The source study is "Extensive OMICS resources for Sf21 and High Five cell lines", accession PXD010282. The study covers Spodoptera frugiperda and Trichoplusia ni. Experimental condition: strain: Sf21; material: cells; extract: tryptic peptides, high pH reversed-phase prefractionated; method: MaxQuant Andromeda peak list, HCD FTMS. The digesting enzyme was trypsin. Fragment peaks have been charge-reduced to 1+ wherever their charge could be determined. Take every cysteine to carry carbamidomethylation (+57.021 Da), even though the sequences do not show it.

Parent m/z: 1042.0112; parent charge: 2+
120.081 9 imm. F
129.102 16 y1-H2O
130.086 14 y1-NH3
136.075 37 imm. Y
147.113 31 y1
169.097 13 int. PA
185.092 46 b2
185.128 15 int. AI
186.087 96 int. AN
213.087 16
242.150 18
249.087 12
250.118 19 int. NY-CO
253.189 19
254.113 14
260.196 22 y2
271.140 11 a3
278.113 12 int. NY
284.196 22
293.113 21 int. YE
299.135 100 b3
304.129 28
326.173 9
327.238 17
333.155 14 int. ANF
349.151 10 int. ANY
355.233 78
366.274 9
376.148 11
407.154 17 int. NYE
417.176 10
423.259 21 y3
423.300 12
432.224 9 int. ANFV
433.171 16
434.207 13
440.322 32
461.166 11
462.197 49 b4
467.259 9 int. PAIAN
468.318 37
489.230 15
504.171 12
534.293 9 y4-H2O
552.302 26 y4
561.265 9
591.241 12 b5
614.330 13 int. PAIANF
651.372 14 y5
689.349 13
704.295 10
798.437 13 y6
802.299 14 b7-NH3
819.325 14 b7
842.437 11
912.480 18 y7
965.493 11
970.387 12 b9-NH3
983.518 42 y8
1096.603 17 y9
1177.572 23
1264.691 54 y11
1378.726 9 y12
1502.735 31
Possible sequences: {"[Acetyl]-AANYENNPAIANFVEYLK": 0.99}
Mods: acetylation on the N-terminus | Formula: C95H139N23O30 | Calculated mass: 2082.0058 Da | Intensity explained: 62% | Backbone bonds with an ion: 15 of 17 | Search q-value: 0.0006 | Measured neutral mass: 2082.008 Da | Order not shown by the fragments: A1-A2, P8-A9